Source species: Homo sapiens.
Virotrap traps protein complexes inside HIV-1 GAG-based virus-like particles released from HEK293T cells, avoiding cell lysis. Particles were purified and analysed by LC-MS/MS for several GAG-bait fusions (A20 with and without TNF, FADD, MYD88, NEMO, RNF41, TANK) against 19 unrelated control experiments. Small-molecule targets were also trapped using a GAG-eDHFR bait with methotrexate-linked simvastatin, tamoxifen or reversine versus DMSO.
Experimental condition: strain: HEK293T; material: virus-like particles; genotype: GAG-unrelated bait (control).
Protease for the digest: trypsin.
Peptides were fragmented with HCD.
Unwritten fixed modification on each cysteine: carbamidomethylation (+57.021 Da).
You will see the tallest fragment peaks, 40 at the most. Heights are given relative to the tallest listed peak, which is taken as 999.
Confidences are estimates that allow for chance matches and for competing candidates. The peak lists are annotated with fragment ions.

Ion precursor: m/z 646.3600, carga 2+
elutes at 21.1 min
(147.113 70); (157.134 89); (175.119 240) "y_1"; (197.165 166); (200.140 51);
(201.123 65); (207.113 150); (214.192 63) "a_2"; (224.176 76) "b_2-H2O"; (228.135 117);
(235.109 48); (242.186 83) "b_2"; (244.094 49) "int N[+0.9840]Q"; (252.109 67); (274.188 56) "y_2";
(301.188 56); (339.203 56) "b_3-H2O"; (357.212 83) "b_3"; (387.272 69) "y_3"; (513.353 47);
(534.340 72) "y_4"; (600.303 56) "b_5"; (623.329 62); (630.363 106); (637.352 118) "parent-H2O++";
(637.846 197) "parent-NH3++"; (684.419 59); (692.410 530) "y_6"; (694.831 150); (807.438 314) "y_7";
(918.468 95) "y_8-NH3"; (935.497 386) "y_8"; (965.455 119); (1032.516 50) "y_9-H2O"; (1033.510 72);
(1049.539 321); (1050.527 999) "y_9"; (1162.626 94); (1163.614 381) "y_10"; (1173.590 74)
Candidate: KIN[+0.9840]QDGTFLVR (prob. 0.80) or KINQDGTFLVR at M+1 (prob. 0.10)
Species: Homo sapiens | Neutral mass: 1290.705 Da